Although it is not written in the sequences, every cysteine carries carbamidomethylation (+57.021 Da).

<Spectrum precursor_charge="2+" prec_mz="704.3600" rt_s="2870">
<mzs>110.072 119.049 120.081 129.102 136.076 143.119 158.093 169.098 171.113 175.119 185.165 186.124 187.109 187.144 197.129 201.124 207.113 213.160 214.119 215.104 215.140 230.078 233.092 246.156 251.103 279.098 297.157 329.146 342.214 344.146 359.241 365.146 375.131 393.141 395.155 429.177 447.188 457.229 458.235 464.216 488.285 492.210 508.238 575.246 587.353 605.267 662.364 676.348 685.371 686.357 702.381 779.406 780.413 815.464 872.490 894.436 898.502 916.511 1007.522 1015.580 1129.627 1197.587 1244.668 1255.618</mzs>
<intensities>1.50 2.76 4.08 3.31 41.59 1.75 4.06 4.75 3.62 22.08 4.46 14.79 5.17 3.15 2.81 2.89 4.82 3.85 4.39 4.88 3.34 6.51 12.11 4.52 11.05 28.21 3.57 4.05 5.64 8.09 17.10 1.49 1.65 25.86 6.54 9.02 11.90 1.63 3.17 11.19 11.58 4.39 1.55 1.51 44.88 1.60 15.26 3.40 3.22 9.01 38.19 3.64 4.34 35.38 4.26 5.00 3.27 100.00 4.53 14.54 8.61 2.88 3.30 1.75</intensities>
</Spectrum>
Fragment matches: 175.119 [y1 +R] | 246.156 [y2 +A] | 359.241 [y3 +L] | 488.285 [y4 +E] | 587.353 [y5 +V] | 702.381 [y6 +D] | 815.464 [y7 +L] | 916.511 [y8 +T] | 1015.580 [y9 +V] | 1129.627 [y10 +N] | 279.098 [b2 +YD] | 393.141 [b3 +N] | 492.210 [b4 +V] | 158.093 [y1-NH3] | 342.214 [y3-NH3] | 898.502 [y8-H2O] | 375.131 [b3-H2O] | 575.246 [b5-H2O] | 251.103 [a2] | 365.146 [a3] | 464.216 [a4] | 186.124 [int NV-CO] | 187.109 [int DV-CO] | 187.144 [int TL-CO] | 197.129 [int TL-H2O] | 201.124 [int VT] | 214.119 [int NV] | 215.104 [int DV] | 215.140 [int TL] | 230.078 [int DN] | 329.146 [int DNV] | 344.146 [int DVE] | 457.229 [int LDVE] | 136.076 [immonium Y]
Best candidate: YDNVTLDVELAR
P(correct): 0.99
PTMs: none
Matched intensity: 77%
Cleavages seen: 10 of 11
Protein match: Proline dehydrogenase 1, mitochondrial (PRODH, O43272)
Species: Homo sapiens
Neutral mass: 1406.705 Da
Order taken from the database: Y1-D2

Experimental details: The biological source of the sample is Homo sapiens. MS2 fragmentation method: HCD.